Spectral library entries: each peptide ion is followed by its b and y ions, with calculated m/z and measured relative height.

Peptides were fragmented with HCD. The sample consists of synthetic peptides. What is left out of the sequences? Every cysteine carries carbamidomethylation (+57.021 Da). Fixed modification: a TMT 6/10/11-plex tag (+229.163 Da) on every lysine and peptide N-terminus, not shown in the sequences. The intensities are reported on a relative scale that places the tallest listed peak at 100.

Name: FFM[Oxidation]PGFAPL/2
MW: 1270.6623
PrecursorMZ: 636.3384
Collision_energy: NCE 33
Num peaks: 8
229.155 100 y2
300.192 8 y3
377.239 4 b1
524.307 8 b2
671.342 28 b3
825.417 13 b5
972.485 14 b6
1043.522 17 b7

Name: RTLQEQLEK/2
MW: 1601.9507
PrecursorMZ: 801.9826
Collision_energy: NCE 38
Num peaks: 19
376.276 100 y1
386.271 35 b1
487.319 11 b2
493.285 4 b6++
505.318 29 y2
549.827 4 b7++
600.403 7 b3
614.348 9 b8++
618.402 20 y3
728.462 12 b4
746.461 30 y4
857.504 31 b5
875.504 11 y5
985.563 14 b6
1003.562 9 y6
1098.647 7 b7
1116.646 15 y7
1217.694 24 y8
1227.689 31 b8

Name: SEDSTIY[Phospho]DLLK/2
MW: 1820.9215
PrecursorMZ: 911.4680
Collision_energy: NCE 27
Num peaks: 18
317.202 9 b1
376.276 69 y1
446.245 17 b2
489.360 19 y2
561.272 100 b3
602.444 58 y3
648.304 15 b4
717.471 8 y4
749.352 9 b5
960.500 17 y5
1073.584 9 y6
1105.465 7 b7
1174.632 9 y7
1220.492 38 b8
1261.664 47 y8
1333.576 11 b9
1376.691 7 y9
1446.660 21 b10

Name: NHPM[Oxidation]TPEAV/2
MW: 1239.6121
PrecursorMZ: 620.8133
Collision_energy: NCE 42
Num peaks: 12
118.086 5 y1
189.123 4 y2
344.213 38 b1
363.184 21 b4++
413.708 5 b5++
415.219 9 y4
481.272 100 b2
516.266 1 y5
526.755 3 b7++
578.325 4 b3
725.360 5 b4
826.408 2 b5

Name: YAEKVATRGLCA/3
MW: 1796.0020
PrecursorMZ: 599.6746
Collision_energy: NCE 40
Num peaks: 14
250.086 100 y2
393.234 61 b1
464.271 43 b2
475.789 69 b4++
525.323 78 b5++
560.842 76 b6++
593.313 37 b3
602.855 47 y9++
611.366 41 b7++
667.377 37 y10++
677.340 25 y6
702.895 67 y11++
748.377 37 y7
847.445 25 y8

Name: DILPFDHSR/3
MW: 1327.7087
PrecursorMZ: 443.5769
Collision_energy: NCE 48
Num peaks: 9
175.119 11 y1
262.151 7 y2
345.197 100 b1
399.210 17 y3
458.281 27 b2
514.237 3 y4
571.365 7 b3
661.305 2 y5
758.358 1 y6

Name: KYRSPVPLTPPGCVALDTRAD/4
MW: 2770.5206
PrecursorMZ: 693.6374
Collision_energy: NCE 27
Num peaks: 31
345.674 1 y6++
429.604 3 b7+++
462.231 19 y4
467.299 4 b8+++
500.982 18 b9+++
510.743 1 y9++
533.333 3 b10+++
577.258 11 y5
584.691 3 b12+++
587.780 4 y11++
595.377 5 b6++
636.306 92 y12++
638.034 9 b13+++
643.903 1 b7++
671.057 9 b14+++
686.830 2 y13++
690.342 14 y6
694.736 6 b15+++
700.445 15 b8++
750.969 100 b9++
761.379 22 y7
770.773 1 b17+++
860.447 6 y8
876.532 4 b12++
956.548 8 b13++
1006.082 2 b14++
1020.478 2 y9
1041.600 1 b15++
1077.499 3 y10
1174.552 8 y11
1271.605 2 y12

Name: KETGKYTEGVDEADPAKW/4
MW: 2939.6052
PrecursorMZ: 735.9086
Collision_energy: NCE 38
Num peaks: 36
205.097 5 y1
294.218 4 b1++
358.739 10 b2++
365.726 26 y4++
409.263 2 b3++
411.271 2 b5+++
437.774 1 b4++
465.625 5 b6+++
499.308 7 b7+++
542.322 24 b8+++
561.329 32 b9+++
562.355 52 y2
587.428 6 b1
594.352 12 b10+++
616.403 7 b5++
632.694 94 b11+++
633.392 51 y3
675.708 32 b12+++
697.934 5 b6++
699.387 9 b13+++
716.471 4 b2
730.445 100 y4
737.730 36 b14+++
748.458 5 b7++
812.979 14 b8++
817.518 2 b3
841.490 15 b9++
845.472 11 y5
891.024 5 b10++
916.509 4 y6
948.538 26 b11++
1013.059 9 b12++
1045.552 2 y7
1048.578 3 b13++
1106.091 14 b14++
1160.578 2 y8

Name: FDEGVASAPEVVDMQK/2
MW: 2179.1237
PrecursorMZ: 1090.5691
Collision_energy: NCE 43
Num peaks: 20
376.276 51 y1
377.239 31 b1
492.266 100 b2
504.334 22 y2
621.308 38 b3
635.375 42 y3
678.330 70 b4
750.402 22 y4
777.398 44 b5
848.435 33 b6
849.470 15 y5
935.467 24 b7
948.539 4 y6
1006.504 11 b8
1174.634 9 y8
1232.600 4 b10
1245.671 2 y9
1331.668 1 b11
1332.703 2 y10
1403.740 1 y11

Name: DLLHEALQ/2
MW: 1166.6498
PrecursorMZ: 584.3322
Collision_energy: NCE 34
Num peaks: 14
147.076 15 y1
260.160 8 y2
345.197 3 b1
354.716 41 b4++
419.237 95 b5++
454.756 100 b6++
458.281 6 b2
511.298 10 b7++
571.365 26 b3
597.299 1 y5
708.424 8 b4
837.467 7 b5
908.504 6 b6
1021.588 1 b7

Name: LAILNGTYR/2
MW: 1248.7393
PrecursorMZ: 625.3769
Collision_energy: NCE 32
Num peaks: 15
175.119 55 y1
338.182 7 y2
343.254 56 b1
414.291 53 b2
496.251 16 y4
527.375 68 b3
610.294 15 y5
640.460 47 b4
723.378 32 y6
754.502 24 b5
811.524 27 b6
836.462 33 y7
907.500 100 y8
912.572 34 b7
1075.635 23 b8

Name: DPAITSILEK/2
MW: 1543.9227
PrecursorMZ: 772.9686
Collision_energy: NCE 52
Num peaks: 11
345.197 100 b1
376.276 18 y1
442.250 26 b2
505.318 9 y2
513.287 39 b3
618.402 6 y3
626.371 11 b4
727.419 6 b5
731.486 1 y4
814.451 4 b6
818.518 2 y5